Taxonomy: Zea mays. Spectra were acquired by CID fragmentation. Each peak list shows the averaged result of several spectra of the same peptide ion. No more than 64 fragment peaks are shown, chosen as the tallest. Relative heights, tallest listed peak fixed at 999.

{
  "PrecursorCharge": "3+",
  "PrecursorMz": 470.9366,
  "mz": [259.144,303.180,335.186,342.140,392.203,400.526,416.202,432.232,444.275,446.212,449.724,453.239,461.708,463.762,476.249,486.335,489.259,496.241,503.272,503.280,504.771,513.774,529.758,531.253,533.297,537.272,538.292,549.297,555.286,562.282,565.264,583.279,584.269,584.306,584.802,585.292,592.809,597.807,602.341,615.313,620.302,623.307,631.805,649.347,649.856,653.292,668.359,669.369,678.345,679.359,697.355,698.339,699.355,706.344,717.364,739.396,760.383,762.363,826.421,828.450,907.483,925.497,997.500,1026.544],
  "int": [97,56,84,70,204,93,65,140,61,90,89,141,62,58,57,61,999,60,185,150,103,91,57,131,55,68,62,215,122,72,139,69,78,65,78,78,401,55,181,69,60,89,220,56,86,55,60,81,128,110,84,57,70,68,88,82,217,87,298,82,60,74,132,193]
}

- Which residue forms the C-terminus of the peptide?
  Lysine, written K.

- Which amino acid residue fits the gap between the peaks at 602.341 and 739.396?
  A gap of 137.055 fits histidine (H), residue mass 137.059.

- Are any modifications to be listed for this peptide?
  Negative.

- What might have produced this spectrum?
  #1 ILSATVSHIPGTSK	99%

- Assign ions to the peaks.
  y3 at 335.186, y4 at 392.203, y5 at 489.259, y6 at 602.341, y7 at 739.396, y8 at 826.421, y9 at 925.497, y10 at 1026.544, y10++ at 513.774, y11++ at 549.297, y12++ at 592.809, y13++ at 649.347, y9-H2O at 907.483, y10-H2O++ at 504.771, y13++ 13C at 649.856

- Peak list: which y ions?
  y3, y4, y5, y6, y7, y8, y9, y10, y11, y12 and y13.